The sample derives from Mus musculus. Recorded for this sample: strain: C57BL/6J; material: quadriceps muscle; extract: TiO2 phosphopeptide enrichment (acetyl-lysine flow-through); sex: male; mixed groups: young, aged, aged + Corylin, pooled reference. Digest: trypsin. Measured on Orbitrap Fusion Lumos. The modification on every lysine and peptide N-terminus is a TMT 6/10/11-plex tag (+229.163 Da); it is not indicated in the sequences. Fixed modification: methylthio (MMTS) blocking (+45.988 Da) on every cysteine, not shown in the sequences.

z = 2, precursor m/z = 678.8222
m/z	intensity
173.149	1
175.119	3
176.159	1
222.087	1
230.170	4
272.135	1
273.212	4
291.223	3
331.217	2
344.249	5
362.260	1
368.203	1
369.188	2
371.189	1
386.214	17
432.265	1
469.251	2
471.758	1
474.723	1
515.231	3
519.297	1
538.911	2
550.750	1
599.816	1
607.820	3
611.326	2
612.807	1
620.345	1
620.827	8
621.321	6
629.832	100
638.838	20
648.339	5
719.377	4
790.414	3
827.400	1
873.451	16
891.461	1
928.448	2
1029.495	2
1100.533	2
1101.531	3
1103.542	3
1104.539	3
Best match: TTSEAAT(+79.97)PNR
Assignment confidence: 0.99
Mods: phosphorylation on T7
Chemical formula: C49[13C]4H91N15[15N]O23P
Precursor error: +1.0 ppm
Share of listed intensity explained: 68%
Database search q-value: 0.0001
Species: Mus musculus
Observed mass: 1355.630 Da
Labelled peaks:
175.119 → y1
230.170 → intact tag
272.135 → y2-NH3
331.217 → b1
368.203 → y3-H2O
369.188 → y3-NH3
386.214 → y3
432.265 → b2
469.251 → y4-H3PO4
519.297 → b3
611.326 → y6-H3PO4
620.345 → a4
629.832 → parent-H3PO4++
648.339 → b4
719.377 → b5
790.414 → b6
827.400 → y8-H3PO4
873.451 → b7-H3PO4
928.448 → y9-H3PO4